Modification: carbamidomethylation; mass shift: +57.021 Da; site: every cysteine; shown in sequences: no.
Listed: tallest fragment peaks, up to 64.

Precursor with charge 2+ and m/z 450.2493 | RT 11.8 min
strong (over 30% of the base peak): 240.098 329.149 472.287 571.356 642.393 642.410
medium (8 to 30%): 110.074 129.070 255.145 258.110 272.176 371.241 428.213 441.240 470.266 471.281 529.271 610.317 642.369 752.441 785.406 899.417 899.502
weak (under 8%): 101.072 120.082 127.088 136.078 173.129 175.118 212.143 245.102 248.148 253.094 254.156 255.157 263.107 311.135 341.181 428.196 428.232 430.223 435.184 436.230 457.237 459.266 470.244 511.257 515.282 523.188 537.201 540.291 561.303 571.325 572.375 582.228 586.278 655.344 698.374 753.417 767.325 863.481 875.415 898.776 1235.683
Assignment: [+42.0106]-SQAVTVPR
Estimated confidence: 0.99
Modified residues: acetylation on the N-terminus; Share of listed intensity explained: 61%; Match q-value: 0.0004; Precursor neutral mass: 898.484 Da
Identified fragments:
101.072: immonium Q
175.118: y1
240.098: b2-H2O
255.145: y2-NH3
258.110: b2
272.176: y2
311.135: b3-H2O
329.149: b3
371.241: y3
428.213: b4
441.240: precursor-H2O++
472.287: y4
511.257: b5-H2O
529.271: b5
571.356: y5
610.317: b6-H2O
642.393: y6
752.441: y7-H2O
753.417: y7-NH3
899.502: precursor

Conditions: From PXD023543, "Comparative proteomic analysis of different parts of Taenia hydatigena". The sample originates from Taenia hydatigena. Cleaved with trypsin. These spectra were measured on TripleTOF 5600.